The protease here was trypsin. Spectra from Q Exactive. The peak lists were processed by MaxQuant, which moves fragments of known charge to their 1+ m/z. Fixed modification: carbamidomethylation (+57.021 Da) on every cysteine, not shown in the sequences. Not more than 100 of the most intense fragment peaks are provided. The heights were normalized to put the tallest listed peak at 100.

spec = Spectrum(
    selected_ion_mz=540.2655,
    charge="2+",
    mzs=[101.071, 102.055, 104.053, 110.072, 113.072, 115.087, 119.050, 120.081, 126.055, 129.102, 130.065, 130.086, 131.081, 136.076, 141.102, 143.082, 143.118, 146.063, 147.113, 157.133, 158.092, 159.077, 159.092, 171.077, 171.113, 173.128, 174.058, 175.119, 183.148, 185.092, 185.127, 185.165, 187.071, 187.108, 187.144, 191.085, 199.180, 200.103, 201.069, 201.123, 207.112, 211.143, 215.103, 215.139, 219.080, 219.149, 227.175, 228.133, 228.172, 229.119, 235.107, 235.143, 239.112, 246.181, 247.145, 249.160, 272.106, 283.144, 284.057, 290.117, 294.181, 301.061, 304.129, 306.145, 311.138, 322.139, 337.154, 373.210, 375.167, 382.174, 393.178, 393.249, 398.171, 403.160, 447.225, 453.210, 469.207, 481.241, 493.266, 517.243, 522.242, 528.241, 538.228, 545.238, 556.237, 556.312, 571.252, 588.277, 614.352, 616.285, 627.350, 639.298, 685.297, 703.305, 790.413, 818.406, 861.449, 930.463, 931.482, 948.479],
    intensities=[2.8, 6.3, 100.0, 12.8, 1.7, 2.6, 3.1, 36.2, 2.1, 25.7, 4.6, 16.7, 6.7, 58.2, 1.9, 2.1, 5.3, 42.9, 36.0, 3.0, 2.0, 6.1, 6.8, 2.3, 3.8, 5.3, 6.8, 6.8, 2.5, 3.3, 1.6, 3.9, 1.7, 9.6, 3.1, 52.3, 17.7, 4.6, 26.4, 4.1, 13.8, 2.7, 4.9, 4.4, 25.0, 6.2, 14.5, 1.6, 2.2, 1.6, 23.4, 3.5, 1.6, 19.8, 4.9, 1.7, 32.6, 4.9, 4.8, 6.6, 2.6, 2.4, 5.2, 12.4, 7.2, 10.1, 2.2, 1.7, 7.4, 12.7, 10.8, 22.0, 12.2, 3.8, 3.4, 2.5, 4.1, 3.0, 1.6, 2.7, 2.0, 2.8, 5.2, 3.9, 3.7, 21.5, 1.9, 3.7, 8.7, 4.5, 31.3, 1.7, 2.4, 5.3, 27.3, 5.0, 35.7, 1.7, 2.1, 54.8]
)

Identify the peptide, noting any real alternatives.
{"MSAYAYFVK": "99%"}

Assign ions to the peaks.
104.053: immonium M
120.081: immonium F
129.102: y1-H2O
130.086: y1-NH3
131.081: internal-SA-CO
136.076: immonium Y
147.113: y1
159.077: internal-SA
191.085: a2
201.069: b2-H2O
207.112: internal-AY-CO
219.080: b2
219.149: internal-FV-CO
228.172: y2-H2O
235.107: internal-AY
246.181: y2
247.145: internal-FV
272.106: b3-H2O
283.144: internal-YF-CO
290.117: b3
304.129: internal-SAY-H2O
306.145: internal-AYA
311.138: internal-YF
322.139: internal-SAY
382.174: internal-AYF
393.178: internal-SAYA
393.249: y3
398.171: internal-YAY
469.207: internal-AYAY
481.241: internal-AYFV
545.238: internal-YAYF
556.312: y4
627.350: y5
790.413: y6
861.449: y7
930.463: y8-H2O
948.479: y8

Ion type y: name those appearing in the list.
y1, y2, y3, y4, y5, y6, y7 and y8.

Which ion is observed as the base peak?
The signal at m/z 104.053 is annotated immonium M: the immonium ion of methionine.

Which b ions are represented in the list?
b2 and b3.

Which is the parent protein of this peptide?
High mobility group protein B3b (hmgb3b, Q567G0), residues 13 to 21.